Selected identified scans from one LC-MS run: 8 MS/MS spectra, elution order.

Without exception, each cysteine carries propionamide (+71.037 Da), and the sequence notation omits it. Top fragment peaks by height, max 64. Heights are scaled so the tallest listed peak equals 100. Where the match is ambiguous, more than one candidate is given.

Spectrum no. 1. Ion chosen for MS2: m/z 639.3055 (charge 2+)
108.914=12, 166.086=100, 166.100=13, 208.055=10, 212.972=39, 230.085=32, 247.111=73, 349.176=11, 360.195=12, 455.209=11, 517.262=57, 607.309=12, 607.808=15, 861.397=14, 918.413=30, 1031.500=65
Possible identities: {"VM[+15.9949]LGETNPADSK": "90%"}
Ions assigned:
b2	247.11
y10	1031.50
y5	517.26
y9	918.41
prec-CH4SO++ 13C	607.81
y8	861.40
b3	360.20
prec-CH4SO++	607.31
y3	349.18

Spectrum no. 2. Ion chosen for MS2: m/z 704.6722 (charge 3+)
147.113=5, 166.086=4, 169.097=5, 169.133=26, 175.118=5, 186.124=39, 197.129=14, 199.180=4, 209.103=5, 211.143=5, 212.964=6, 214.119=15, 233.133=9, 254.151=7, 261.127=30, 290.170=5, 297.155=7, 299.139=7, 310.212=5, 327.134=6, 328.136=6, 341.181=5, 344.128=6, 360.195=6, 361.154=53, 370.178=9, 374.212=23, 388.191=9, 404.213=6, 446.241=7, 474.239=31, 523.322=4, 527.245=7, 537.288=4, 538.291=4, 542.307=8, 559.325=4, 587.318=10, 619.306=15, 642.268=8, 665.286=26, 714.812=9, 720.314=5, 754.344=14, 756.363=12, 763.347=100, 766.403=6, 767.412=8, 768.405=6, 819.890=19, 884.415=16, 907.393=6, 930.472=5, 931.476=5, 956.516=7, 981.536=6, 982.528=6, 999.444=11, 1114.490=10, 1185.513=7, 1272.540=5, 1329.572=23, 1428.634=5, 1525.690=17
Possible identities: {"NVM[+15.9949]LLPVGSADDGAHSQNE[+14.0157]K": "90%"}
Ions assigned:
y15++	763.35
b3	361.15
a2	186.12
b4	474.24
internal M[+15.9949]L	261.13
y13++	665.29
internal PV-CO	169.13
y13	1329.57
internal M[+15.9949]LL	374.21
y16++	819.89
y15	1525.69
y8	884.42
b2	214.12
y5	619.31
y15-H2O++	754.34
internal PV	197.13
y6	756.36
y9	999.44
b5	587.32
y14++	714.81
internal M[+15.9949]L-CO	233.13
internal PVGSAD	527.25
b3-CH4SO	297.16
internal PVG	254.15
y11	1185.51
a4	446.24
internal VM[+15.9949]L	360.20
y3	404.21
b3-NH3	344.13
y12	1272.54
internal LP	211.14
y1	147.11
y2	290.17
y14	1428.63
internal LPV	310.21
internal PVGS	341.18
internal AH	209.10
a5	559.33
b5-CH4SO	523.32

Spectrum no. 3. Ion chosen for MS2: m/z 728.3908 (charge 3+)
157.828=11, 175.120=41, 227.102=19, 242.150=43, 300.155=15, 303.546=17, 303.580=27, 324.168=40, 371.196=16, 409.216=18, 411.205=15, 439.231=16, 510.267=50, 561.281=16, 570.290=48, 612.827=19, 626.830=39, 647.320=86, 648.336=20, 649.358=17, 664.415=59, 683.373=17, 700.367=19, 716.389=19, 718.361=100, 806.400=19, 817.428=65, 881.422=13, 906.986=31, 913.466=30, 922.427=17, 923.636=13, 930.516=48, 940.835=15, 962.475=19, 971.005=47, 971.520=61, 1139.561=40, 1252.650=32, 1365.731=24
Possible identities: {"LQEVGRTEPELLVAHAYTR as its M+1 isotope": "99%"}
Ions assigned:
y6	718.36
y5	647.32
y7	817.43
y4	510.27
y8	930.52
b10++	570.29
y17++	971.01
b2	242.15
y1	175.12
y5++	324.17
b10	1139.56
b11++	626.83
b11	1252.65
b8	913.47
b12	1365.73
internal EP	227.10
y7++	409.22
b6	683.37
y3	439.23
b3	371.20
b10-H2O++	561.28

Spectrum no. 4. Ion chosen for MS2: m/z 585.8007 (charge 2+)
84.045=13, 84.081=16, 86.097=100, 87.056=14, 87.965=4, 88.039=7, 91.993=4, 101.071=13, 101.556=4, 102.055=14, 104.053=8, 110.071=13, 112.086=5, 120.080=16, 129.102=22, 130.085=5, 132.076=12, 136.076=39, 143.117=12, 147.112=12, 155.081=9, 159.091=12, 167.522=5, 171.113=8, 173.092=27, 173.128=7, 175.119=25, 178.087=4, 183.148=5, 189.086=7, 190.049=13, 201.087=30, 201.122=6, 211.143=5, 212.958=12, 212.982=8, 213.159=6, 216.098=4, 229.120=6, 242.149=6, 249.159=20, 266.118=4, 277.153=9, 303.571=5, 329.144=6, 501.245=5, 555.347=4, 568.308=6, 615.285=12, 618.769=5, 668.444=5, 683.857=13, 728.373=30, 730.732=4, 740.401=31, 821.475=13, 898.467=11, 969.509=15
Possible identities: {"AEAGILNYYR as its M+1 isotope": "99%"}
Ions assigned:
immonium L/I	86.10
immonium Y	136.08
y5	728.37
b2	201.09
a2	173.09
y1	175.12
y8	969.51
immonium E	102.06
immonium N	87.06
immonium E-H2O	84.05
y4	615.29
internal GI-CO	143.12
y7	898.47
internal GI	171.11
b4	329.14
internal AGI	242.15
y3	501.25
immonium R-NH3	112.09

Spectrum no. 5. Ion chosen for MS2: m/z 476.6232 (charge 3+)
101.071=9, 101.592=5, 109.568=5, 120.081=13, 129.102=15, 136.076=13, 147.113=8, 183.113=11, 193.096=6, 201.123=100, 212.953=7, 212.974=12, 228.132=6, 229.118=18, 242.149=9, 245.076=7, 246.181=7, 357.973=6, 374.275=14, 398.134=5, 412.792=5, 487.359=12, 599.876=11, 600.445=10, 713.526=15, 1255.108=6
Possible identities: {"DLEDLQILIKVK as its M+1 isotope": "99%"}
Ions assigned:
a2	201.12
b2	229.12
y6	713.53
y1-H2O	129.10
y3	374.28
y4	487.36
y10++	599.88
y5	600.45
immonium Q	101.07
internal LQ	242.15
y1	147.11
internal ED	245.08
y2	246.18

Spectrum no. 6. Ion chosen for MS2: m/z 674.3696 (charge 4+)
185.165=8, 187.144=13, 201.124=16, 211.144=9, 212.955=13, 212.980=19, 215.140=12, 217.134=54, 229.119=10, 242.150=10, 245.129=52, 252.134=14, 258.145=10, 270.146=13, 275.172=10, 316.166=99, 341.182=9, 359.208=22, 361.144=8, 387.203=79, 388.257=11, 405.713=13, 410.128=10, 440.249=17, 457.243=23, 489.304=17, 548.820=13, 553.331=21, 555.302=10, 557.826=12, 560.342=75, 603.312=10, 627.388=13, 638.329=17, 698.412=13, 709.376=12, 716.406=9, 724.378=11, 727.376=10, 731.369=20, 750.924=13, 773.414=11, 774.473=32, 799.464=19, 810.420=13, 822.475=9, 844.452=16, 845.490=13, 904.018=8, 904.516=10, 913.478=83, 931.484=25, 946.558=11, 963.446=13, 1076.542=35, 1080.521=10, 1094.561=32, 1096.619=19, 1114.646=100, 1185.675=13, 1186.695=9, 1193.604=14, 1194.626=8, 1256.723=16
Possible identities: {"IPTAGIYGASYVPFAAPATATIATLQK as its M+1 isotope": "99%"}
Ions assigned:
y11	1114.65
internal PFA	316.17
b10-H2O	913.48
internal PFAA	387.20
y5	560.34
internal PF-CO	217.13
internal PF	245.13
b11-H2O	1076.54
b11	1094.56
y7	774.47
b10	931.48
b6	553.33
y11-H2O	1096.62
y4	489.30
b5	440.25
y13	1256.72
b9	844.45
b12	1193.60
internal PTA-H2O	252.13
y12	1185.68
y15++	750.92
internal TI-CO	187.14
y11-H2O++	548.82
internal PTA	270.15
y11++	557.83
internal TI	215.14
b8	773.41
y3	388.26
y9	946.56
y2	275.17
y2-NH3	258.15
internal PTAGIY	603.31
internal LQ	242.15
internal APAT	341.18
b2	211.14
b7	716.41

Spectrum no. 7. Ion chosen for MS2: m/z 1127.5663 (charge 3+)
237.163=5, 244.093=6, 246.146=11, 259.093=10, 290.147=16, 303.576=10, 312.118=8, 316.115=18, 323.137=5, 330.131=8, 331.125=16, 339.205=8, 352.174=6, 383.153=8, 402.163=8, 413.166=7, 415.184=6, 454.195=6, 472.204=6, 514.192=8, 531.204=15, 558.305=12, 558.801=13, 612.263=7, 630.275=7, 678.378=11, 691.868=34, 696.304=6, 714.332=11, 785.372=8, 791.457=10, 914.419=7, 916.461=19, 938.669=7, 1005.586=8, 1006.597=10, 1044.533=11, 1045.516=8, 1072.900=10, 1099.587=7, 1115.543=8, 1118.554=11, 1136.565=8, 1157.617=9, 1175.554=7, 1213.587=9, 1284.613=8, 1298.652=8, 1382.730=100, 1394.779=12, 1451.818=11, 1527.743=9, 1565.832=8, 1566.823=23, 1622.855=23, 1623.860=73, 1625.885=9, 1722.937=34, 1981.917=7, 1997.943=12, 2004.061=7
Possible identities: {"EEAAAELAGDLYNHITEAVPQLQGEVLLDDR as its M+1 isotope": "85%", "EEAAAELAGDLYN[+0.9840]HITEAVPQLQGEVLLDDR": "5%"}
Ions assigned (first sequence):
y12	1382.73
y12++	691.87
y2	290.15
b19	1997.94
y9	1044.53
b7	714.33
b2	259.09
y10	1157.62
b3	330.13
internal PQL	339.21
b8	785.37
b3-H2O	312.12
b4-H2O	383.15
b17++	914.42
b5-H2O	454.20
b5	472.20
internal AGD	244.09

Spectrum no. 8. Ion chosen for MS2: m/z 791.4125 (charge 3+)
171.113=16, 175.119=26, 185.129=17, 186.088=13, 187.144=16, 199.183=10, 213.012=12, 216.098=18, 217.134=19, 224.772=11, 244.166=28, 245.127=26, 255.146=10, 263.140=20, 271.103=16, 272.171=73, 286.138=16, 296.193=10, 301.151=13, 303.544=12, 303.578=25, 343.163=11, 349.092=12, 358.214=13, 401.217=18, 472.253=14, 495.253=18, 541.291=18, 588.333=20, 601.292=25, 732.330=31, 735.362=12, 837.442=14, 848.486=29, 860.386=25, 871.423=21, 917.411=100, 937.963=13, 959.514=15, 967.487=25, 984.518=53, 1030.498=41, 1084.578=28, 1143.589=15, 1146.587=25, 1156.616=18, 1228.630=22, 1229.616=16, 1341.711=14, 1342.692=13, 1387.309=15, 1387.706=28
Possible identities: {"VGAGNLPDFLPFLLGQMEAEPR as its M+1 isotope": "99%"}
Ions assigned:
y8	917.41
y2	272.17
b10	984.52
y9	1030.50
y6	732.33
y12	1387.71
internal PF	245.13
y1	175.12
y5	601.29
y7	860.39
b10-NH3	967.49
b12	1228.63
b9	871.42
internal PF-CO	217.13
b6-NH3	495.25
y3	401.22
internal LG	171.11
y10	1143.59
b13	1341.71
y4	472.25
internal GQ	186.09
internal FLP	358.21
y5++	301.15
y2-NH3	255.15

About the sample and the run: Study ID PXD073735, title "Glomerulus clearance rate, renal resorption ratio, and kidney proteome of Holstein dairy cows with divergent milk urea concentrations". Species: Bos taurus. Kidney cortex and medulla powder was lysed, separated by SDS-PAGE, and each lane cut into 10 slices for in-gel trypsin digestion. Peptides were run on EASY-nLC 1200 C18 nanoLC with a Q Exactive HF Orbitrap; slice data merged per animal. Conditions of this sample: strain: German Holstein; material: kidney cortex and medulla; medium: total mixed ration, 15% crude protein. The peptides result from digestion with trypsin. The experiment used Q Exactive HF as its mass spectrometer.